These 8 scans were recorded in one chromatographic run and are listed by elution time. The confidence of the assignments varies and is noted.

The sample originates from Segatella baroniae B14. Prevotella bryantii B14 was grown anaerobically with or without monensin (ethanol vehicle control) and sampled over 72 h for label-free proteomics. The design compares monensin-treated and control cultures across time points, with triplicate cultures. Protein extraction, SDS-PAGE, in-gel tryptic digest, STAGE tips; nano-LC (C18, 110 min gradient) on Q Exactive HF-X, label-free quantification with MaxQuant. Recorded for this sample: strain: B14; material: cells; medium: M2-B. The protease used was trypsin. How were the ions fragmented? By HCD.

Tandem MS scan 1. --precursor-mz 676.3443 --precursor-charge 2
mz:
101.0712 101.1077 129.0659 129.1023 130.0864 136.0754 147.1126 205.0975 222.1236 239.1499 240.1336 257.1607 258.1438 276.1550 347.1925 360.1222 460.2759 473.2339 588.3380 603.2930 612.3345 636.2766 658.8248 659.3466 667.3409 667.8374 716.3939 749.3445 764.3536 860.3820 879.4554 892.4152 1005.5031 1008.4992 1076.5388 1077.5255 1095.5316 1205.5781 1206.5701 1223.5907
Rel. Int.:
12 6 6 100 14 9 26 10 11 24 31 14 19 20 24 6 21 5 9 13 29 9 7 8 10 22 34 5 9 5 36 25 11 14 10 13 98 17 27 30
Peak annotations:
147.1126 y_1
276.1550 y_2
347.1925 y_3
460.2759 y_4
588.3380 y_5
716.3939 y_7
879.4554 y_8
1008.4992 y_9
1095.5316 y_10
1223.5907 y_11
257.1607 b_2
473.2339 b_4
764.3536 b_7
892.4152 b_8
1005.5031 b_9
1076.5388 b_10
1205.5781 b_11
603.2930 b_11^2
129.1023 y_1-H2O
130.0864 y_1-NH3
258.1438 y_2-H2O
1077.5255 y_10-H2O
1206.5701 y_11-NH3
239.1499 b_2-H2O
240.1336 b_2-NH3
101.1077 a_1
667.3409 parent-H2O^2
667.8374 parent-NH3^2
129.0659 GA internal
101.0712 imm. Q
136.0754 imm. Y
Best hit: KQSEYGAQLAEK
Certainty: high, 99%
Lower-ranked matches: none found
Calculated monoisotopic mass: 1350.6779 Da
Explained intensity: 89%
Protein match: Small ribosomal subunit protein uS4 (rpsD, D8E035)
Measured neutral mass: 1350.674 Da

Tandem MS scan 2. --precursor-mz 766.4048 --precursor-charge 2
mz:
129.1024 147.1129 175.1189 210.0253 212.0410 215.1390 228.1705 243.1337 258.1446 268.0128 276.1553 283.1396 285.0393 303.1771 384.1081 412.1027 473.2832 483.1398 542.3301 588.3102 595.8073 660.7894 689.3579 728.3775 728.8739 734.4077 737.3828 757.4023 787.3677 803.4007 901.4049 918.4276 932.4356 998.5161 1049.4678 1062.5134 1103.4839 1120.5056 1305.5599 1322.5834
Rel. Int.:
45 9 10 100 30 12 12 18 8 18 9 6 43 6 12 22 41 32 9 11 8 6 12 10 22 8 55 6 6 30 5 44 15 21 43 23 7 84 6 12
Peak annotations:
147.1129 y_1
276.1553 y_2
1062.5134 y_9
595.8073 y_10^2
243.1337 b_2
129.1024 y_1-H2O
258.1446 y_2-H2O
998.5161 y_9-CH4SO
215.1390 a_2
734.4077 parent-CH4SO^2
757.4023 parent-H2O^2
Best hit: EIVKPM(ox)SIQVDEK
Certainty: fairly high, 90%
Lower-ranked matches: none found
Calculated monoisotopic mass: 1530.7963 Da
Explained intensity: 19%
Protein match: Beta-galactosidase (PBR_1723, D8DW02)
Measured neutral mass: 1530.795 Da

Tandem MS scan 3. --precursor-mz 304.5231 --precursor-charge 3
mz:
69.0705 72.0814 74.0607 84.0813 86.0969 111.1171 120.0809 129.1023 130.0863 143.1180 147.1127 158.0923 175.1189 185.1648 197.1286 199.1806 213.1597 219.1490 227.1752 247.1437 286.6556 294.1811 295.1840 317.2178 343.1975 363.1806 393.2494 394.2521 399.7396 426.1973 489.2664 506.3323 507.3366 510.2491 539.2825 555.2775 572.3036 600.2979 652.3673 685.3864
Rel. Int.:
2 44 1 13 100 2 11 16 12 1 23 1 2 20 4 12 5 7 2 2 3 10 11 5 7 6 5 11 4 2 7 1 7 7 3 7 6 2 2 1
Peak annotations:
685.3864 y_6
343.1975 y_6^2
399.7396 y_7^2
227.1752 b_2
197.1286 y_2-H2O
199.1806 a_2
72.0814 imm. V
84.0813 imm. K-NH3
86.0969 imm. L/I
Best hit: IINKVEVP
Certainty: medium, 70%
Lower-ranked matches: none found
Measured neutral mass: 910.547 Da

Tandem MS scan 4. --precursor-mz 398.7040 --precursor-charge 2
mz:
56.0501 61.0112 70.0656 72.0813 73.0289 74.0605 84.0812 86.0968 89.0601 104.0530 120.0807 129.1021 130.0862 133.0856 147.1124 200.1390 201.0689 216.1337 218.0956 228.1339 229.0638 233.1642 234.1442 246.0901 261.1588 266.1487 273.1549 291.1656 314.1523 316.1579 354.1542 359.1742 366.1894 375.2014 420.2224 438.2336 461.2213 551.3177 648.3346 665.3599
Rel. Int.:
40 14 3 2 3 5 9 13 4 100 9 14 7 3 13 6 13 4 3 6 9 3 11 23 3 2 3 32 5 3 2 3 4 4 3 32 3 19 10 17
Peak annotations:
147.1124 y_1
234.1442 y_2
291.1656 y_3
438.2336 y_4
551.3177 y_5
665.3599 y_6
246.0901 b_2
359.1742 b_3
129.1021 y_1-H2O
130.0862 y_1-NH3
216.1337 y_2-H2O
273.1549 y_3-H2O
420.2224 y_4-H2O
648.3346 y_6-NH3
229.0638 b_2-NH3
218.0956 a_2
200.1390 NL-CO internal
228.1339 NL internal
233.1642 LF-CO internal
261.1588 LF internal
375.2014 NLF internal
84.0812 imm. K-NH3
86.0968 imm. L/I
104.0530 imm. M
120.0807 imm. F
Best hit: MNLFGSK
Certainty: high, 99%
Lower-ranked matches: none found
Calculated monoisotopic mass: 795.3949 Da
Explained intensity: 77%
Protein match: Outer membrane protein beta-barrel domain-containing protein (PBR_1803, D8DUQ2)
Measured neutral mass: 795.393 Da

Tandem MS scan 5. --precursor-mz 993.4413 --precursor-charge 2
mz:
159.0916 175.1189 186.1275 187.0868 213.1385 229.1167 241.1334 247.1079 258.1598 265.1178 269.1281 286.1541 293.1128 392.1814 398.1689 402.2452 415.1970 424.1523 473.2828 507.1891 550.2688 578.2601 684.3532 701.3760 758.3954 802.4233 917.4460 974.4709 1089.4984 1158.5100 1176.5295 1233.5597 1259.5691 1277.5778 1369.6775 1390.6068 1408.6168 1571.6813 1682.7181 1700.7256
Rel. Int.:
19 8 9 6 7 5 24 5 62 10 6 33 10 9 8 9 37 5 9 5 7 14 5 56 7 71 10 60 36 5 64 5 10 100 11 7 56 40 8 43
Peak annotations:
175.1189 y_1
402.2452 y_3
473.2828 y_4
701.3760 y_6
802.4233 y_7
917.4460 y_8
974.4709 y_9
1089.4984 y_10
1176.5295 y_11
1277.5778 y_12
1408.6168 y_13
1571.6813 y_14
1700.7256 y_15
286.1541 b_2
415.1970 b_3
578.2601 b_4
684.3532 y_6-NH3
1158.5100 y_11-H2O
1259.5691 y_12-H2O
1390.6068 y_13-H2O
1682.7181 y_15-H2O
258.1598 a_2
550.2688 a_4
229.1167 VE internal
265.1178 EY-CO internal
293.1128 EY internal
392.1814 VEY internal
424.1523 EYM internal
159.0916 imm. W
Best hit: WVEYMTSDGDTPMANLR
Certainty: high, 99%
Lower-ranked matches: none found
Calculated monoisotopic mass: 1984.8659 Da
Explained intensity: 90%
Protein match: non-reducing end alpha-L-arabinofuranosidase (PBR_2547, D8DYQ2)
Measured neutral mass: 1984.868 Da

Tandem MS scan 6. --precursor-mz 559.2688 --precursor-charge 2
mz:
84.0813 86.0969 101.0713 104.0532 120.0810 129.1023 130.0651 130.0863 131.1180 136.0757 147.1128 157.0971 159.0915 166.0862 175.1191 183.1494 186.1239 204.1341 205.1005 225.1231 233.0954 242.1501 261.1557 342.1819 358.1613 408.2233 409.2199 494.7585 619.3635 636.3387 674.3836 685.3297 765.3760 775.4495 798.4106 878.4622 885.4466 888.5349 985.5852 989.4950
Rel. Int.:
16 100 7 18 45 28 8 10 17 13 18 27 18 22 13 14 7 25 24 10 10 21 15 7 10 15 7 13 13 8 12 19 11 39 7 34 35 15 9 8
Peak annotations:
175.1191 y_1
409.2199 y_3
685.3297 y_5
798.4106 y_6
885.4466 y_7
233.0954 b_2
205.1005 a_2
86.0969 imm. L/I
104.0532 imm. M
120.0810 imm. F
136.0757 imm. Y
Best hit: TMSLFEAYR
Certainty: high, 99%
Lower-ranked matches: none found
Calculated monoisotopic mass: 1116.5274 Da
Explained intensity: 39%
Protein match: Putative lipoprotein (PBR_1964, D8DWD4)
Measured neutral mass: 1116.523 Da

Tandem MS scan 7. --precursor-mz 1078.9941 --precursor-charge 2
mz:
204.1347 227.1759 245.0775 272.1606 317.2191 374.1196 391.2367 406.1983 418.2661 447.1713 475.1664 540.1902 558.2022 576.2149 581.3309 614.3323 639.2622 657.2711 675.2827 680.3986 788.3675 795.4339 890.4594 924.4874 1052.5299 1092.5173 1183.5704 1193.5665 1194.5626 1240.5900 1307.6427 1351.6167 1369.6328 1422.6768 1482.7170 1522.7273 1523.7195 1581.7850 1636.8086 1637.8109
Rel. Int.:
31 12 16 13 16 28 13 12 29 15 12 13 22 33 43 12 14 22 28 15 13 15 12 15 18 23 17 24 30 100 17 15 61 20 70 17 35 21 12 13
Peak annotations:
204.1347 y_2
317.2191 y_3
418.2661 y_4
581.3309 y_5
680.3986 y_6
795.4339 y_7
1052.5299 y_9
1183.5704 y_10
1240.5900 y_11
1369.6328 y_12
1482.7170 y_13
1581.7850 y_14
447.1713 b_4
576.2149 b_5
675.2827 b_6
788.3675 b_7
1351.6167 y_12-H2O
558.2022 b_5-H2O
657.2711 b_6-H2O
245.0775 DE internal
272.1606 TIG internal
374.1196 DEE internal
475.1664 TDEE internal
Best hit: TTDEEVLEGMQEDVYTIGK
Certainty: high, 99%
Lower-ranked matches: none found
Calculated monoisotopic mass: 2155.9831 Da
Explained intensity: 69%
Protein match: Putative lipoprotein (PBR_0342, D8DXZ3)
Measured neutral mass: 2155.974 Da

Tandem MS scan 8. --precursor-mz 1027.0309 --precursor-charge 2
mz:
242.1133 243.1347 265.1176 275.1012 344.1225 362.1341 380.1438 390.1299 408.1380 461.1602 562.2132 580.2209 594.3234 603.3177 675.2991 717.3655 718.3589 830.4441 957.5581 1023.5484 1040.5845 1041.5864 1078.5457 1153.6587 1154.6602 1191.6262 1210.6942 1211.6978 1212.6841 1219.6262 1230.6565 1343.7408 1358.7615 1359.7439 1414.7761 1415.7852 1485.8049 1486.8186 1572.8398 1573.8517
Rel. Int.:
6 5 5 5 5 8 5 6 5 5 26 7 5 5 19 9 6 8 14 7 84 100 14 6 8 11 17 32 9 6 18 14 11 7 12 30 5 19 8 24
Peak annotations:
594.3234 y_5
1078.5457 y_10
1191.6262 y_11
243.1347 b_2
Best hit: ELEVDYIIGANELYNVAK
Certainty: low, 60%
Lower-ranked matches: none found
Measured neutral mass: 2052.047 Da
Probable second peptide in the scan: EYSVSAGFGIPIINSINNR, charge 2, m/z 1026.03; its peaks: b_3 380.1438, y_5 603.3177, y_6 717.3655, y_7 830.4441, y_9 1040.5845, y_11 1210.6942, y_13 1414.7761, y_15 1572.8398